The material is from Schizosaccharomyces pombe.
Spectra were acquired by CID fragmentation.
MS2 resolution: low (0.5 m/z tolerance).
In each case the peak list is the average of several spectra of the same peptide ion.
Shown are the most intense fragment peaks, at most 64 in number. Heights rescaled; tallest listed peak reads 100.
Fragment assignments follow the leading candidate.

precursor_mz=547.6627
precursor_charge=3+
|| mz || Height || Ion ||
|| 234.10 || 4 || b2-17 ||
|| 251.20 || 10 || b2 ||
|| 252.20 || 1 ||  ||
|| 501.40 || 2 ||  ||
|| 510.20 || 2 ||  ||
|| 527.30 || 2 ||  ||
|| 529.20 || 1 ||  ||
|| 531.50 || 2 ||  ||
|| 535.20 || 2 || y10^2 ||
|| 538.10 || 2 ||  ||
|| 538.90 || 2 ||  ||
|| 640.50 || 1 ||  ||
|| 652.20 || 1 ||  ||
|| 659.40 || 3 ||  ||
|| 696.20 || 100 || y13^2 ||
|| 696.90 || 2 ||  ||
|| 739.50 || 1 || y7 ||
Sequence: IHPPKDVDVILVAPK (confidence 0.90)
Modifications: none; Calculated monoisotopic mass: 1639.9661 Da; Backbone bonds with an ion: 3 of 14; Protein's organism: Schizosaccharomyces pombe; Order not shown by the fragments: I1-H2, P3-K5, D6-D8, V9-K15